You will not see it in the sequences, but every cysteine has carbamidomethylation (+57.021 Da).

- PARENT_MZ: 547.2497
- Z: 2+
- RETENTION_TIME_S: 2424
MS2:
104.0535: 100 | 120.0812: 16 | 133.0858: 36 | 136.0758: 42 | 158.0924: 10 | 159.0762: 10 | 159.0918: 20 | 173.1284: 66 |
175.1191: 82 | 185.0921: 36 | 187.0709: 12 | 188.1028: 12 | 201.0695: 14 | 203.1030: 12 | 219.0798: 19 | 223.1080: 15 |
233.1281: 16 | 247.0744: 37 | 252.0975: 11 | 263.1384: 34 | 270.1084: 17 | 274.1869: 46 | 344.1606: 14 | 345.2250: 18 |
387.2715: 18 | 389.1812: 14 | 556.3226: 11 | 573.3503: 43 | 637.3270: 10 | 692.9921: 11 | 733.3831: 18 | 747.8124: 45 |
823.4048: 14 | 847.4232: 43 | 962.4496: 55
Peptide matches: {"MDNCWLVR": "99%"}
Modified residues: only the fixed ones
Theoretical neutral mass: 1092.4845 Da
Precursor error: +0.3 ppm
Share of listed intensity explained: 51%
Cleavages seen: 7 of 7
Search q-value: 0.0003
Residues whose order the peaks leave open: none
Assigned peaks: 104.0535 is imm M, 158.0924 is y1-NH3, 159.0918 is imm W, 175.1191 is y1, 219.0798 is a2, 247.0744 is b2, 274.1869 is y2, 387.2715 is y3, 556.3226 is y4-NH3, 573.3503 is y4, 733.3831 is y5, 847.4232 is y6, 962.4496 is y7

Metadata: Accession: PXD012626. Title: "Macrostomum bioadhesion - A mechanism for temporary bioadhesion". The biological material was derived from Macrostomum lignano. Proteins were digested with trypsin. Acquired on Q Exactive with HCD.